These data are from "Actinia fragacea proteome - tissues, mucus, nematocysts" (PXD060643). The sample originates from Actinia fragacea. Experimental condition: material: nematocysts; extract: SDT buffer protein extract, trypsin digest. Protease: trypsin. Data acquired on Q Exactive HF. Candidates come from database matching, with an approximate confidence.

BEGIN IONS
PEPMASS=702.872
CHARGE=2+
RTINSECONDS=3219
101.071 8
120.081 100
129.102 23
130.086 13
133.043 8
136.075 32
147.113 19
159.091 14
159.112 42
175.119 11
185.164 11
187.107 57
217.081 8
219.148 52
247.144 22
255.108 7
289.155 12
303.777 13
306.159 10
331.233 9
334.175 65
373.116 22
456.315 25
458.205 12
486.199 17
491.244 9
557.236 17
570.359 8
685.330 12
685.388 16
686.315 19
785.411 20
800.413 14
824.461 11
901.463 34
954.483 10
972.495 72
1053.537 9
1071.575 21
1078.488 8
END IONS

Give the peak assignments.
Imm-F = 120.081, y1-H2O = 129.102, y1-NH3 = 130.086, y1 = 147.113, a2 = 159.112, b2 = 187.107, int. TD = 217.081, int. VF-CO = 219.148, int. VF = 247.144, b3 = 334.175, y4 = 456.315, y5 = 570.359, y6 = 685.388, y7 = 800.413, y8 = 901.463, y9-H2O = 954.483, y9 = 972.495, y10 = 1071.575

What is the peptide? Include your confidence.
SVFVATDDNPLVK
Est. probability: 0.99

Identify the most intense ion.
m/z 120.081 is identified as Imm-F, representing the immonium ion of phenylalanine.

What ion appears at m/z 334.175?
mz=334.175; ion=b3; description=the first 3 residues (SVF), charge 1+

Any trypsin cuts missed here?
Count: 0.

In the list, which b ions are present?
b2 and b3.